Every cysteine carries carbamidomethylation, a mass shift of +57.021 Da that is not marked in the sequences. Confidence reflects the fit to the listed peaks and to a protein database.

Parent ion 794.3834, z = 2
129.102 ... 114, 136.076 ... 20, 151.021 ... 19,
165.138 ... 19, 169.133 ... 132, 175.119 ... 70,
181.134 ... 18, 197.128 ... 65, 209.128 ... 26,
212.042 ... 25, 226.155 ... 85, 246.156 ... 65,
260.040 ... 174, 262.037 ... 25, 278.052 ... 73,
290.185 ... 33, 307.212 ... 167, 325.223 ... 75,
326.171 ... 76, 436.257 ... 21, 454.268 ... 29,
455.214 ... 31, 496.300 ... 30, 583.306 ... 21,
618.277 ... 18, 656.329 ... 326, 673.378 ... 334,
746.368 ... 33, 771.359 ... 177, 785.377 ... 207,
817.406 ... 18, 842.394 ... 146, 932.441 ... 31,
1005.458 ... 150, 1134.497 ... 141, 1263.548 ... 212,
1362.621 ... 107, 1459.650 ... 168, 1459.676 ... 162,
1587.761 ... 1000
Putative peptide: KPVEEYAN(+0.98)CHLAR [confident, 99%]
Chemical formula: C68H106N20O22S; Mass error: +0.7 ppm; Share of listed intensity explained: 78%; Bonds covered: 11 of 12; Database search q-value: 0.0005; Protein: Serotransferrin (TF, P02787); Residues: 588-600; Residues the ladder does not order: H10-L11
Explained peaks:
129.102 ... 114 = unknown, 136.076 ... 20 = imm. Y, 151.021 ... 19 = unknown,
165.138 ... 19 = unknown, 169.133 ... 132 = internal PV-CO, 175.119 ... 70 = y1,
181.134 ... 18 = unknown, 197.128 ... 65 = internal PV, 209.128 ... 26 = b2-NH3,
212.042 ... 25 = unknown, 226.155 ... 85 = b2, 246.156 ... 65 = y2,
260.040 ... 174 = unknown, 262.037 ... 25 = unknown, 278.052 ... 73 = unknown,
290.185 ... 33 = unknown, 307.212 ... 167 = b3-H2O, 325.223 ... 75 = b3,
326.171 ... 76 = internal PVE, 436.257 ... 21 = b4-H2O, 454.268 ... 29 = b4,
455.214 ... 31 = internal PVEE, 496.300 ... 30 = y4, 583.306 ... 21 = b5,
618.277 ... 18 = internal PVEEY, 656.329 ... 326 = y5, 673.378 ... 334 = unknown,
746.368 ... 33 = b6, 771.359 ... 177 = y6, 785.377 ... 207 = parent-H2O^2,
817.406 ... 18 = b7, 842.394 ... 146 = y7, 932.441 ... 31 = b8,
1005.458 ... 150 = y8, 1134.497 ... 141 = y9, 1263.548 ... 212 = y10,
1362.621 ... 107 = y11, 1459.650 ... 168 = unknown, 1459.676 ... 162 = y12,
1587.761 ... 1000 = parent

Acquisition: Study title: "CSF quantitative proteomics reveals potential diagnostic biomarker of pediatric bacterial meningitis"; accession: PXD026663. The sample comes from Homo sapiens. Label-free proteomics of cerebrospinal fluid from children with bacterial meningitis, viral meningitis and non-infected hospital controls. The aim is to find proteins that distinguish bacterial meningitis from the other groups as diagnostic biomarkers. Recorded for this sample: material: cerebrospinal fluid. Protein cleavage by trypsin. Data were collected on Q Exactive. Fragment m/z values are singly charged equivalents where a charge could be assigned, and as recorded otherwise.